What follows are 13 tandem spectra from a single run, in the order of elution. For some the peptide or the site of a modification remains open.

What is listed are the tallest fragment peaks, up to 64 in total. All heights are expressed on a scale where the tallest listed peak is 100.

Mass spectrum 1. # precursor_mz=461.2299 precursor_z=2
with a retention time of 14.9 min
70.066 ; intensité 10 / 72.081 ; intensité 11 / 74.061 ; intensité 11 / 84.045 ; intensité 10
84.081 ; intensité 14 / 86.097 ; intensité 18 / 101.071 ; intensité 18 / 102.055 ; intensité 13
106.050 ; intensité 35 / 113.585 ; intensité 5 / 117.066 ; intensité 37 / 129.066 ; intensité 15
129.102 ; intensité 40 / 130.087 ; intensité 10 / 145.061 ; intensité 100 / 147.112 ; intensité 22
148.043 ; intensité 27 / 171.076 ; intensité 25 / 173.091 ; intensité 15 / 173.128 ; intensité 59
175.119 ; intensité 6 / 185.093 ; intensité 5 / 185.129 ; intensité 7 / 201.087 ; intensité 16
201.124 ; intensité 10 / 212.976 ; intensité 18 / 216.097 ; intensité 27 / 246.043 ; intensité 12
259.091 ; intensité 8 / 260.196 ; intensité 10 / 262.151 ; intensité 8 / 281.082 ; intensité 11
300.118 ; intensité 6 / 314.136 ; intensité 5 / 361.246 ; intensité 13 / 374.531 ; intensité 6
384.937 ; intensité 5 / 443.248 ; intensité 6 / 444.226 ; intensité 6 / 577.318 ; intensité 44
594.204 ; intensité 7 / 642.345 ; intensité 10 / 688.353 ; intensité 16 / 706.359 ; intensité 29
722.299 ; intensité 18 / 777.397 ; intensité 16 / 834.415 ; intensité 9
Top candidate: SGAESETLK, probability 99%
Cleavages seen: 7 of 8; Protein match: NUBP iron-sulfur cluster assembly factor, mitochondrial (NUBPL, E1BE32); Position in protein: 67-75; Order not fixed by the main ion series: S5-E6
Ion assignments: {"y1 +K": 147.112, "y2 +L": 260.196, "y3 +T": 361.246, "y5 +SE": 577.318, "y6 +E": 706.359, "y7 +A": 777.397, "y8 +G": 834.415, "b2 +SG": 145.061, "b3 +A": 216.097, "y1-H2O": 129.102, "y1-NH3": 130.087, "y6-H2O": 688.353, "a2": 117.066, "GA-CO internal": 101.071, "GA internal": 129.066, "AE-CO internal": 173.091, "AE internal": 201.087, "imm(T)": 74.061, "imm(E-H2O)": 84.045, "imm(K-NH3)": 84.081, "imm(L/I)": 86.097, "imm(E)": 102.055}

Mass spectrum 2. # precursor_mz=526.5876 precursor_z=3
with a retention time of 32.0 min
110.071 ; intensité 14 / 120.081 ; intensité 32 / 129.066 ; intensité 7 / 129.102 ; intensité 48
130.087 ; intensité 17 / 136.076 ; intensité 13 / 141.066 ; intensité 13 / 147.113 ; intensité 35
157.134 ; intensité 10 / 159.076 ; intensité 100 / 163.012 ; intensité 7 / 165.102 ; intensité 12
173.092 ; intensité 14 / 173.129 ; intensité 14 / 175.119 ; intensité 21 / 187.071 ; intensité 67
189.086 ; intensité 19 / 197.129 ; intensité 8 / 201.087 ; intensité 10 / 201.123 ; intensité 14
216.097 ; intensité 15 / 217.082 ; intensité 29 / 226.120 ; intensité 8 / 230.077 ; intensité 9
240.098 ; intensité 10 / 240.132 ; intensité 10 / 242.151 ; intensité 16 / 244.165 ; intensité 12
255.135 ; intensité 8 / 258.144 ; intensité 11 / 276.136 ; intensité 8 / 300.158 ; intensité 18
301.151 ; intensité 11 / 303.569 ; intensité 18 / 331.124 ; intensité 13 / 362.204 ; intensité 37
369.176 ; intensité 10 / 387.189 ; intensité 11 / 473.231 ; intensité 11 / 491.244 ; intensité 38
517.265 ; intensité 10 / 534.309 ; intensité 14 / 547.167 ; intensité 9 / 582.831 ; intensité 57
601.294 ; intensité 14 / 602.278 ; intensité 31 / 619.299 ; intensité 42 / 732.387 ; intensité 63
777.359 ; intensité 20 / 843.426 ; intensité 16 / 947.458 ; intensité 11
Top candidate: DALSENSQLQESQK as its M+1 isotope, probability 99%
Cleavages seen: 8 of 13; Order not fixed by the main ion series: D1-A2, E5-Q8, S12-Q13
Ion assignments: {"y1 +K": 147.113, "y3 +SQ": 362.204, "y4 +E": 491.244, "y5 +Q": 619.299, "y6 +L": 732.387, "b2 +DA": 187.071, "b3 +L": 300.158, "b4 +S": 387.189, "y1-H2O": 129.102, "y1-NH3": 130.087, "y2-NH3": 258.144, "y3-NH3^2": 173.092, "y4-H2O": 473.231, "y5-H2O": 601.294, "y5-NH3": 602.278, "y5-H2O^2": 301.151, "y7-NH3": 843.426, "b4-H2O": 369.176, "a2": 159.076, "LS-CO internal": 173.129, "SE-CO internal": 189.086, "LS internal": 201.123, "SQ internal": 216.097, "SE internal": 217.082, "QL internal": 242.151, "SEN internal": 331.124}

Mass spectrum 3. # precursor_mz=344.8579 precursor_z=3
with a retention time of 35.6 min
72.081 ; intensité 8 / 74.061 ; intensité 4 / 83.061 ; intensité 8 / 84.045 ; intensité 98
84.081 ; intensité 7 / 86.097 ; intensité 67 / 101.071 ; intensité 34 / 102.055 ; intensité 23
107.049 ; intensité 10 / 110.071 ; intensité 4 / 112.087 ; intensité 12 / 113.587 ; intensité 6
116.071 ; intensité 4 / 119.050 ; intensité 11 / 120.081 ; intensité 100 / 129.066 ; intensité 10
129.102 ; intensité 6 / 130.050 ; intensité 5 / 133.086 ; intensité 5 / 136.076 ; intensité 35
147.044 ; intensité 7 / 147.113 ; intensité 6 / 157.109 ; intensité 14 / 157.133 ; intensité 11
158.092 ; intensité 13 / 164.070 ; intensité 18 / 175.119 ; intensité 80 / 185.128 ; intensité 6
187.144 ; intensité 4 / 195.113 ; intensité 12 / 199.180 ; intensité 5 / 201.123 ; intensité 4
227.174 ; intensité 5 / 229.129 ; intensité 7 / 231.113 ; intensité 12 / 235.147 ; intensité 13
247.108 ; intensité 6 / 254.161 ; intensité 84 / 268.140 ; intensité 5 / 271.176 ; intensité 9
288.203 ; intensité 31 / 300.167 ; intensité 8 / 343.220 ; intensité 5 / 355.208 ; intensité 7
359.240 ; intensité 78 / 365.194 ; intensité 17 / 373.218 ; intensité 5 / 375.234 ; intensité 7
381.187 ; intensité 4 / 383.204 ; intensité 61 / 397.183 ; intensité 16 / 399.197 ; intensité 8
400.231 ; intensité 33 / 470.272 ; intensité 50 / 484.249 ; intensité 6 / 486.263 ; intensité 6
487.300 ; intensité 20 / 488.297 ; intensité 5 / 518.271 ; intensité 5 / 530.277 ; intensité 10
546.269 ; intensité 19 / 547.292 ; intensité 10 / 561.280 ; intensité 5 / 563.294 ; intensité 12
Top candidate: RP(+15.99)EFQALR, probability 60%; else something else, probability 40%
Ion assignments: {"y1 +R": 175.119, "y2 +L": 288.203, "y3 +A": 359.240, "y4 +Q": 487.300, "b3 +RP(+15.99)E": 399.197, "b4 +F": 546.269, "y1-H2O": 157.109, "y1-NH3": 158.092, "y2-NH3": 271.176, "y4-NH3": 470.272, "b3-H2O": 381.187, "a4": 518.271, "imm(E-H2O)": 84.045, "imm(L/I)": 86.097, "imm(Q)": 101.071, "imm(E)": 102.055, "imm(R-NH3)": 112.087, "imm(F)": 120.081}

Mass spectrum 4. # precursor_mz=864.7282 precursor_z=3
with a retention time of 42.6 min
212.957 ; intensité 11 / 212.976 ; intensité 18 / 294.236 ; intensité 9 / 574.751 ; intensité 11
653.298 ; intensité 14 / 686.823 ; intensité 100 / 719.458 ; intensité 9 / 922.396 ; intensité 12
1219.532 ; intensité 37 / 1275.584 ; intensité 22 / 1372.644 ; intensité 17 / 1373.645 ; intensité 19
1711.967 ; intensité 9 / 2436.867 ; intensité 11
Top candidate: AGASHAGTPDGPEAPPGPDASPDASFSK as its M+1 isotope, probability 60%; else something else, probability 40%
Ion assignments: {"y13": 1275.584, "y14 +P": 1372.644, "y14^2": 686.823, "b8": 653.298, "b11 +PDG": 922.396, "b13^2 +PE": 574.751, "b14 +A": 1219.532, "y14+i": 1373.645}

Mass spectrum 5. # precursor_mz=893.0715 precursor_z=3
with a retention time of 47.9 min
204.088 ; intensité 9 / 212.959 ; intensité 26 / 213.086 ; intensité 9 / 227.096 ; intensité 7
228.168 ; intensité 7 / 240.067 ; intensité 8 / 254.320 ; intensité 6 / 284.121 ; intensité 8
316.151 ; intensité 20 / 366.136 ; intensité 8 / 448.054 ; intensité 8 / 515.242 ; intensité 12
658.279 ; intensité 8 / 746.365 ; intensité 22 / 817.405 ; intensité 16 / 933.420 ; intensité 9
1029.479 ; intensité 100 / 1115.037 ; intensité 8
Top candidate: NSAGQAESSC(+71.04)QVTVDVPDAPTSENAK as its M+1 isotope, probability 55%; else something else, probability 45%
Ion assignments: {"y7": 746.365, "y8 +A": 817.405, "y10 +PD": 1029.479, "y10^2": 515.242, "b7": 658.279, "y6-H2O^2": 316.151, "PD internal": 213.086, "PDA internal": 284.121}

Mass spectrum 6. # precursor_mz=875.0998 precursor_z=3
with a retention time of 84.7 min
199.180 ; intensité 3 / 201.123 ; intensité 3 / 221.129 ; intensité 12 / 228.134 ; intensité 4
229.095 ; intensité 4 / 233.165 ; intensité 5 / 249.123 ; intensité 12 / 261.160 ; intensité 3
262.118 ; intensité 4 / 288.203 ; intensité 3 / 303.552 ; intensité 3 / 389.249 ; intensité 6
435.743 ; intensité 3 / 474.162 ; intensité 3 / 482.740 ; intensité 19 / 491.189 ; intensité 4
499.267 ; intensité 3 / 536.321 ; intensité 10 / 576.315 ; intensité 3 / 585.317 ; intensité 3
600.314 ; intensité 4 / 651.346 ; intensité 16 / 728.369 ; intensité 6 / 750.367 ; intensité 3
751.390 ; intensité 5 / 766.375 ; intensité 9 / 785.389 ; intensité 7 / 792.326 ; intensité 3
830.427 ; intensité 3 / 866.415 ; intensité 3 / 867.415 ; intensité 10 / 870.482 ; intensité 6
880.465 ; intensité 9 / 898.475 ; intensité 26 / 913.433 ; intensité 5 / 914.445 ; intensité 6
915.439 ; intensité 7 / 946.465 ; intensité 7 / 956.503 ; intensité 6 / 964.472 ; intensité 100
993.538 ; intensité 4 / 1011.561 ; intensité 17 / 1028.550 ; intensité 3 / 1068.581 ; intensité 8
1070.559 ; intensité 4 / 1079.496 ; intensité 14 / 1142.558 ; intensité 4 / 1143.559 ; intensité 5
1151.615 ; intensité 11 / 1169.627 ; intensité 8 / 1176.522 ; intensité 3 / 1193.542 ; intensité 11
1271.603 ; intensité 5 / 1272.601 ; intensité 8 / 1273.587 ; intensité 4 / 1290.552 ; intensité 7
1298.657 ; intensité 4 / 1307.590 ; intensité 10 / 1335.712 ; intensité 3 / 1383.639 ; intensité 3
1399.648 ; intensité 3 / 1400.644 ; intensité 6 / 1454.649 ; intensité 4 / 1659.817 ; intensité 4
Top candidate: FLTHTQGLLGTFNNDPTDDFTLR, probability 75%; else something else, probability 25%
Ion assignments: {"y2 +LR": 288.203, "y3 +T": 389.249, "y4 +F": 536.321, "y5 +D": 651.346, "y6 +D": 766.375, "y7 +T": 867.415, "y8 +P": 964.472, "y8^2": 482.740, "y9 +D": 1079.496, "y10 +N": 1193.542, "y11 +N": 1307.590, "y12 +F": 1454.649, "b2 +FL": 261.160, "b4 +TH": 499.267, "b5 +T": 600.314, "b6 +Q": 728.369, "b7 +G": 785.389, "b8 +L": 898.475, "b9 +L": 1011.561, "b10 +G": 1068.581, "b11 +T": 1169.627, "b11^2": 585.317, "b15": 1659.817, "y8-H2O": 946.465, "y10-NH3": 1176.522, "y11-NH3": 1290.552, "b8-H2O": 880.465, "b9-H2O": 993.538, "b11-H2O": 1151.615, "b11-H2O^2": 576.315, "a2": 233.165, "a8": 870.482, "TF-CO internal": 221.129, "NN internal": 229.095, "TF internal": 249.123, "FN internal": 262.118, "FNND internal": 491.189}

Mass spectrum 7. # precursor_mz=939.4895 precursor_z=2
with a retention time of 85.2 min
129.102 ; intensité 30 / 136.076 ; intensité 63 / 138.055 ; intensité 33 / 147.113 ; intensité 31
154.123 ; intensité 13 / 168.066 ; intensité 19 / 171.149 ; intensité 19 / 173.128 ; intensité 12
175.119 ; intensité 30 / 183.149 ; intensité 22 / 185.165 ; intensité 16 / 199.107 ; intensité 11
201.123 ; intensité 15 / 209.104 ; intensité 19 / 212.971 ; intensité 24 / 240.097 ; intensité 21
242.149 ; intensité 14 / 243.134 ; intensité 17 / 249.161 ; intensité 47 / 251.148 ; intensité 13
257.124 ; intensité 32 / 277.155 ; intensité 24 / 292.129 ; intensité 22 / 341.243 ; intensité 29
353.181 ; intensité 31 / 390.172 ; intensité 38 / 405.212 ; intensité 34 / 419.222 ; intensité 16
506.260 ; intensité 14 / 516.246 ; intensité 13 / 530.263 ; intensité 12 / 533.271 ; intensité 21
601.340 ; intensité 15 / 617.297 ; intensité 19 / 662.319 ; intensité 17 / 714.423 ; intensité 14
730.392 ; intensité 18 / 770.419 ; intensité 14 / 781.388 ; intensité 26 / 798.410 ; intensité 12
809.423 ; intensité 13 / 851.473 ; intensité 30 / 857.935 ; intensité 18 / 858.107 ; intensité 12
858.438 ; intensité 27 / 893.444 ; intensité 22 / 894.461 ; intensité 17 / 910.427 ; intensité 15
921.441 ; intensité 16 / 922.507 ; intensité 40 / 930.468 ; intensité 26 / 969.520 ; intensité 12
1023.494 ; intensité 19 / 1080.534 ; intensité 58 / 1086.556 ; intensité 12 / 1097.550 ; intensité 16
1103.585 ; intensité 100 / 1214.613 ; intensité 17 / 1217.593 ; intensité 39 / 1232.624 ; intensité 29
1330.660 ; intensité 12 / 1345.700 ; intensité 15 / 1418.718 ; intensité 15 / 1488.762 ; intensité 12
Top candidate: LYQQLEPLYLNLHAY, probability 99%
Cleavages seen: 9 of 14; Protein match: Angiotensin-converting enzyme (ACE, P12820); Position in protein: 243-257; Order not fixed by the main ion series: L1-Y2, P7-L8, N11-L12, H13-Y15
Ion assignments: {"y3 +HAY": 390.172, "y5 +NL": 617.297, "y6 +L": 730.392, "y7 +Y": 893.444, "y9 +PL": 1103.585, "y10 +E": 1232.624, "y11 +L": 1345.700, "b2 +LY": 277.155, "b3 +Q": 405.212, "b4 +Q": 533.271, "y9-NH3": 1086.556, "y10-H2O": 1214.613, "b4-NH3": 516.246, "a2": 249.161, "imm(Y)": 136.076}

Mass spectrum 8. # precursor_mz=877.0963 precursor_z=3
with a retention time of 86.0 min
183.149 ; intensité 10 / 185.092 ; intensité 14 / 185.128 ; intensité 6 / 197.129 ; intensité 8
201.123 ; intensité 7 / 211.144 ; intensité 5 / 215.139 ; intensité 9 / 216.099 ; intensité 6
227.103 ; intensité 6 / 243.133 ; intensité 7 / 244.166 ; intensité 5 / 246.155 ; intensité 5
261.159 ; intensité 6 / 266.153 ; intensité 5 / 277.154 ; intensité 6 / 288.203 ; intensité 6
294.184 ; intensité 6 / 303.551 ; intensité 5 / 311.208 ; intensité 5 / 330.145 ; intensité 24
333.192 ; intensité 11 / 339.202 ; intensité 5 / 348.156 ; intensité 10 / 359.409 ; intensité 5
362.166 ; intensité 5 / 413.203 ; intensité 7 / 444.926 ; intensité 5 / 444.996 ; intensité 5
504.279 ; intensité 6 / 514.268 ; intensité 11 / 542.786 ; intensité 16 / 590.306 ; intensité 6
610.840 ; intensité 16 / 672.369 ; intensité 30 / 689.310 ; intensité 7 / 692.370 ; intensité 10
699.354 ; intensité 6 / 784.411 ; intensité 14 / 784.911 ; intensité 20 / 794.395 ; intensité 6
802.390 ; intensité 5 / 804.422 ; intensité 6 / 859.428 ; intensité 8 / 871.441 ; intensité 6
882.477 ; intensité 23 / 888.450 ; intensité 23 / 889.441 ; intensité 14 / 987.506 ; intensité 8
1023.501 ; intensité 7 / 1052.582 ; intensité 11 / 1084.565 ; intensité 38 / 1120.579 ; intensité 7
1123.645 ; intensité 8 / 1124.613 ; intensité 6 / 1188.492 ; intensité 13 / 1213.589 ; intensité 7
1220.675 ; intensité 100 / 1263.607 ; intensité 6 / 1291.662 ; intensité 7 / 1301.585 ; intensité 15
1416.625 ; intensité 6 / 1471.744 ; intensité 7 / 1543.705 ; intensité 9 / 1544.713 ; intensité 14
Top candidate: VDFALSC(+71.04)HEDLLEPVSEPIEWK as its M+2 isotope, probability 90%
Cleavages seen: 9 of 21; Protein match: Glutamine-dependent NAD(+) synthetase (NADSYN1, Q3ZBF0); Position in protein: 303-324; Order not fixed by the main ion series: V1-F3, A4-D10, S16-E17, P18-E20, W21-K22
Ion assignments: {"y2 +WK": 333.192, "y5 +PIE": 672.369, "y7 +SE": 888.450, "y8 +V": 987.506, "y9 +P": 1084.565, "y9^2": 542.786, "y10 +E": 1213.589, "b3 +VDF": 362.166, "b10": 1188.492, "b11 +L": 1301.585, "b13 +LE": 1543.705, "EPVS internal": 413.203, "b13+i": 1544.713}

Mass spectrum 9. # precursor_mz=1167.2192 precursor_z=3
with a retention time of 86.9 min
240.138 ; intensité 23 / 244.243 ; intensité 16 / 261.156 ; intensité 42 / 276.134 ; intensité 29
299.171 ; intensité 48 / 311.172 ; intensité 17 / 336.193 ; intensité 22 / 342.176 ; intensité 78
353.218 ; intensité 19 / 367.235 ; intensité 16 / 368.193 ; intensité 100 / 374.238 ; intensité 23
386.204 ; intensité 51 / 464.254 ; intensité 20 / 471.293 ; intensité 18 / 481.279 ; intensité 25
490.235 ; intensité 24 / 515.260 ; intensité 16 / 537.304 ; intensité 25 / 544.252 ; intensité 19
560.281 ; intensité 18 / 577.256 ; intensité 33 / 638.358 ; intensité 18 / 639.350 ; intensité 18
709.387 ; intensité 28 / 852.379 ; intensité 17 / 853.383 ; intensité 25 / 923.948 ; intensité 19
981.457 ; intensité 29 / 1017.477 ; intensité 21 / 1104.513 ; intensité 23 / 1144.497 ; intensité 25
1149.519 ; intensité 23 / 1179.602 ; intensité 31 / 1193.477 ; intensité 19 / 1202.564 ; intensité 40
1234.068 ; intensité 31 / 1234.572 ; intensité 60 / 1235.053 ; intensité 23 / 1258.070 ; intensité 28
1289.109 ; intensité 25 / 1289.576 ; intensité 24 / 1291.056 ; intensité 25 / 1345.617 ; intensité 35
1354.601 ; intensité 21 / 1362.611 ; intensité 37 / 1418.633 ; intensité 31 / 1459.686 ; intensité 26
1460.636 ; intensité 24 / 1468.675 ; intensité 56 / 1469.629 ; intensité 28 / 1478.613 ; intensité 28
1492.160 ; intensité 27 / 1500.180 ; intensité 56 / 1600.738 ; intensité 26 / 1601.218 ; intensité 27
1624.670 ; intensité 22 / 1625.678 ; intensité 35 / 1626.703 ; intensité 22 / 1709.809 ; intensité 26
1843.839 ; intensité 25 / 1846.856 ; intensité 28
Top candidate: GLQSIFQEQGM(+15.99)TESVHTWQDHGYLATYINK as its M+2 isotope, probability 90%
Cleavages seen: 13 of 29; Protein match: Spermine synthase (SMS, Q3SZA5); Position in protein: 25-54; Order not fixed by the main ion series: G1-Q3, F6-Q7, E8-Q9, G10-V15, T17-D20, H21-L24, N29-K30
Ion assignments: {"y2 +NK": 261.156, "y3 +I": 374.238, "y4 +Y": 537.304, "y5 +T": 638.358, "y6 +A": 709.387, "y10": 1179.602, "y14": 1709.809, "y15 +H": 1846.856, "y15^2": 923.948, "y21^2": 1234.068, "y23^2 +EQ": 1362.611, "y25^2 +FQ": 1500.180, "b3 +GLQ": 299.171, "b4 +S": 386.204, "y22-H2O^2": 1289.109, "y22-NH3^2": 1289.576, "b4-H2O": 368.193, "b5-H2O": 481.279, "y21^2+i": 1234.572}

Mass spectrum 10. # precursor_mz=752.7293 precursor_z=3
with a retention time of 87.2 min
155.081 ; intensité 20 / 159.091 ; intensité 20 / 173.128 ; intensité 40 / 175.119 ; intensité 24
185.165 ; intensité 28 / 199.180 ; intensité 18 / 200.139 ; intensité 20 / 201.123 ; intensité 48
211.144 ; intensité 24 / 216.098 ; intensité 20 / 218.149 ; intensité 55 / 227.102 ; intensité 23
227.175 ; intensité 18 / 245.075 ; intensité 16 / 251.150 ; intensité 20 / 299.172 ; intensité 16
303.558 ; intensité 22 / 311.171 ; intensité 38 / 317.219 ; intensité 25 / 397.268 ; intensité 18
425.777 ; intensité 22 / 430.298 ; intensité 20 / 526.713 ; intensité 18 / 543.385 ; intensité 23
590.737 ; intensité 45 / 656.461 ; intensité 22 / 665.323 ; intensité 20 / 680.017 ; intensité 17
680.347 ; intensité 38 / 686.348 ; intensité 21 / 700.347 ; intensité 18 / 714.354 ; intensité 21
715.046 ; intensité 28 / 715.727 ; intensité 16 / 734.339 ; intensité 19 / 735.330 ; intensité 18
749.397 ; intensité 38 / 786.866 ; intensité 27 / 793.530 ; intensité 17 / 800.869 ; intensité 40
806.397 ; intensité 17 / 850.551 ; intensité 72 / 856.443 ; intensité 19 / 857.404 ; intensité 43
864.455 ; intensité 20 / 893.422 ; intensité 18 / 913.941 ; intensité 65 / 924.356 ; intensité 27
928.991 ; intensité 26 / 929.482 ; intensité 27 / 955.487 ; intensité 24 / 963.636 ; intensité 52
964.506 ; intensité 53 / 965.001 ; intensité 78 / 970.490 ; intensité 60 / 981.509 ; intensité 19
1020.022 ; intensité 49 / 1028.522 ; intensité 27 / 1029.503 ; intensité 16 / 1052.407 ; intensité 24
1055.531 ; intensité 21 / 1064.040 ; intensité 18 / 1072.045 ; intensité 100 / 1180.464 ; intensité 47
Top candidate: ISQAEEEDQQLLGHLLLVAK with a sodium ion in place of a proton (+21.982 Da) (unlocalised), probability 90%
Protein match: Adenosine 5'-monophosphoramidase HINT2 (HINT2, Q8SQ21); Position in protein: 100-119
Ion assignments: {"y2 +AK": 218.149, "y3 +V": 317.219, "y4 +L": 430.298, "y5 +L": 543.385, "y6 +L": 656.461, "y7 +H": 793.530, "y7^2": 397.268, "y8 +G": 850.551, "y8^2": 425.777, "y9 +L": 963.636, "y15^2": 864.455, "y16^2 +E": 928.991, "y17^2 +A": 964.506, "y18^2 +Q": 1028.522, "y19^2 +S": 1072.045, "b2 +IS": 201.123, "b8": 924.356, "b9 +Q": 1052.407, "b10 +Q": 1180.464, "b14^2": 800.869, "b15^2 +L": 857.404, "b16^2 +L": 913.941, "b17^2 +L": 970.490, "b18^2 +V": 1020.022, "b19^2 +A": 1055.531, "y2-H2O": 200.139, "y17-H2O^2": 955.487, "b3-H2O": 311.171, "a2": 173.128, "LL-CO internal": 199.180, "SQ internal": 216.098, "LL internal": 227.175, "ED internal": 245.075, "HL internal": 251.150, "y17^2+i": 965.001}

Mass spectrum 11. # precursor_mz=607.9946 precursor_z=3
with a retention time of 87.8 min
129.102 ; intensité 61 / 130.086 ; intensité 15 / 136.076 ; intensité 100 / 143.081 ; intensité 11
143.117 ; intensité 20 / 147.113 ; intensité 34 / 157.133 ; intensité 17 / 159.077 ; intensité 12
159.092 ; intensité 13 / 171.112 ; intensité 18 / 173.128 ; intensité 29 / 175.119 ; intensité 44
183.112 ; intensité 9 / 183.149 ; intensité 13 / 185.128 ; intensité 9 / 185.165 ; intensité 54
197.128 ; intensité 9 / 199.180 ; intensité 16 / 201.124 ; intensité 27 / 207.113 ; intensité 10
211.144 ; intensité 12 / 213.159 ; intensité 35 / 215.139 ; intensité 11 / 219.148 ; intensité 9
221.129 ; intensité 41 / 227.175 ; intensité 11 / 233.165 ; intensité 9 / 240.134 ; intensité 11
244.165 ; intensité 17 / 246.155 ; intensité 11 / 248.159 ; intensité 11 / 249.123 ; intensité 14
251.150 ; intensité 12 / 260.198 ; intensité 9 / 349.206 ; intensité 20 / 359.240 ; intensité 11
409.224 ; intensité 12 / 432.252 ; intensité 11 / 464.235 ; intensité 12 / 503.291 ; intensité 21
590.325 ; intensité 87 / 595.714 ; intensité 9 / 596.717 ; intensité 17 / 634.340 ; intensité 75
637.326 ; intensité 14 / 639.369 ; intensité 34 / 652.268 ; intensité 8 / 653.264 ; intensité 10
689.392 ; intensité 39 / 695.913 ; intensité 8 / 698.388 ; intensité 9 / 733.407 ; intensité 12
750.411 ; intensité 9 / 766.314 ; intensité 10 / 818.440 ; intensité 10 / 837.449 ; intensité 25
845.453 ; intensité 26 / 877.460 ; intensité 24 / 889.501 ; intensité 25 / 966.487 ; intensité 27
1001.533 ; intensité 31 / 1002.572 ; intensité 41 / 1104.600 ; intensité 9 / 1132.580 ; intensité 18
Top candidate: IDRLEAFVGMVSASVAR as its M+1 isotope, probability 99%
Cleavages seen: 10 of 16; Protein match: Biosis of lysosomal organelles complex 1 subunit 4 (BLOC1S4, Q0VCC3); Position in protein: 132-148; Order not fixed by the main ion series: I1-A6, S14-V15
Ion assignments: {"y1 +R": 175.119, "y2 +A": 246.155, "y4 +SV": 432.252, "y5 +A": 503.291, "y6 +S": 590.325, "y7 +V": 689.392, "y9 +GM": 877.460, "b6": 698.388, "b7 +F": 845.453, "b9 +VG": 1001.533, "b10 +M": 1132.580, "a2": 201.124}

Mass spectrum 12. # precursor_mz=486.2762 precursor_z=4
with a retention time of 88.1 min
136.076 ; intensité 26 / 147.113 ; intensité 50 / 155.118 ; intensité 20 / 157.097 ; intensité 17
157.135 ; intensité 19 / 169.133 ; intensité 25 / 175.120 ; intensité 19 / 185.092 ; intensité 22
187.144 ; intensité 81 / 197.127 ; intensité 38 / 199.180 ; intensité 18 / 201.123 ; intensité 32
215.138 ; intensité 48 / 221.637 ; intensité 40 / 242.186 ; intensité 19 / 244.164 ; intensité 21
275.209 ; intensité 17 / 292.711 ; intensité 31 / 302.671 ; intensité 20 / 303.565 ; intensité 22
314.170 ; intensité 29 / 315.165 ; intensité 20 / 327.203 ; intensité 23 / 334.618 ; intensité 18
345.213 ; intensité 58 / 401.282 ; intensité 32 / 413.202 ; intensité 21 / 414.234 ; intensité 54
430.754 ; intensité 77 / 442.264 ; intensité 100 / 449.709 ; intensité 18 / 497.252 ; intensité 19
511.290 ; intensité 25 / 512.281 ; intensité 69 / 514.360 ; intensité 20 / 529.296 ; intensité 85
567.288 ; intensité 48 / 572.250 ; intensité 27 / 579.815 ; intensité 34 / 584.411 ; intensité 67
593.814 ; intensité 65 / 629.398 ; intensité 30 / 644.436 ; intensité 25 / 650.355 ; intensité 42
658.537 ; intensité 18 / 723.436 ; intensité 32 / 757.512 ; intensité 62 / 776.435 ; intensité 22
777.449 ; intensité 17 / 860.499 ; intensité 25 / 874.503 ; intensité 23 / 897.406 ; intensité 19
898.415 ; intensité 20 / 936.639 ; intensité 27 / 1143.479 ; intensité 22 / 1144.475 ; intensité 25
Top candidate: KADVIPVHYYLISPPTK as its M+1 isotope, probability 99%
Cleavages seen: 11 of 16; Protein match: Tripeptidyl-peptidase 2 (TPP2, A5PK39); Position in protein: 983-999; Order not fixed by the main ion series: K1-D3, I5-V7, P15-T16
Ion assignments: {"y1 +K": 147.113, "y3 +PT": 345.213, "y4 +P": 442.264, "y4^2": 221.637, "y5 +S": 529.296, "b3 +KAD": 315.165, "b4 +V": 414.234, "b7 +IPV": 723.436, "b8 +H": 860.499, "b8^2": 430.754, "b9^2 +Y": 512.281, "b10^2 +Y": 593.814, "b11^2 +L": 650.355, "y3-H2O": 327.203, "y5-H2O": 511.290, "SP-CO internal": 157.097, "PV-CO internal": 169.133, "SP internal": 185.092, "PV internal": 197.127, "IS internal": 201.123, "PVHY internal": 497.252, "imm(Y)": 136.076}

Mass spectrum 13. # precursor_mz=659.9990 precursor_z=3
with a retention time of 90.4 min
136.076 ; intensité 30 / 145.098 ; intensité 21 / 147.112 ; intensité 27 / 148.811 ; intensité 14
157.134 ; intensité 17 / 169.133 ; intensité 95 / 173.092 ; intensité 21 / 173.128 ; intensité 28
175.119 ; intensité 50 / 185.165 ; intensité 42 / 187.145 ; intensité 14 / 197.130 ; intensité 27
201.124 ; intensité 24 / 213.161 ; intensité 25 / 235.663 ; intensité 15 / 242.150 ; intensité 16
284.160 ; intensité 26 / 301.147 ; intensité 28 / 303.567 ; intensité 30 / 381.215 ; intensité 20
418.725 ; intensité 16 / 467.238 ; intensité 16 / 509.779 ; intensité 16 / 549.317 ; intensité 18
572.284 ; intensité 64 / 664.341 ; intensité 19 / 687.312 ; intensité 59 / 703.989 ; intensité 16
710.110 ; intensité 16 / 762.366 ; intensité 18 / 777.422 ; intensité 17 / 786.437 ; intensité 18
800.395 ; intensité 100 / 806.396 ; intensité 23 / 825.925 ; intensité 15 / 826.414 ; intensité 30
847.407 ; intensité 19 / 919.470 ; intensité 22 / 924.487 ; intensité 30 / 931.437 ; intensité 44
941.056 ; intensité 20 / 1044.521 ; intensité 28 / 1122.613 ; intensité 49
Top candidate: TAQLTSLAM(+15.99)LMLDSFYR as its M+1 isotope, probability 99%
Cleavages seen: 9 of 16; Protein match: Myotubularin (MTM1, A6QLT4); Position in protein: 382-398; Order not fixed by the main ion series: T1-A2, L4-A8, S14-Y16
Ion assignments: {"y1 +R": 175.119, "y4 +SFY": 572.284, "y5 +D": 687.312, "y6 +L": 800.395, "y7 +M": 931.437, "y8 +L": 1044.521, "b2 +TA": 173.092, "b3 +Q": 301.147, "b8": 786.437, "y3-H2O": 467.238, "a2": 145.098, "imm(Y)": 136.076}

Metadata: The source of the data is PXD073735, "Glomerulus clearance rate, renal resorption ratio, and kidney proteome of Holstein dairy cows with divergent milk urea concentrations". In terms of species, the sample is from Bos taurus. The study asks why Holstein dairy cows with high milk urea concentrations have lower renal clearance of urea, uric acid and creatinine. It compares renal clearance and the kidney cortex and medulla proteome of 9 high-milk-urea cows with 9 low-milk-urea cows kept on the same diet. The sample: strain: German Holstein; material: kidney cortex and medulla; medium: total mixed ration, 15% crude protein. Protein cleavage by trypsin. Source instrument: Q Exactive HF.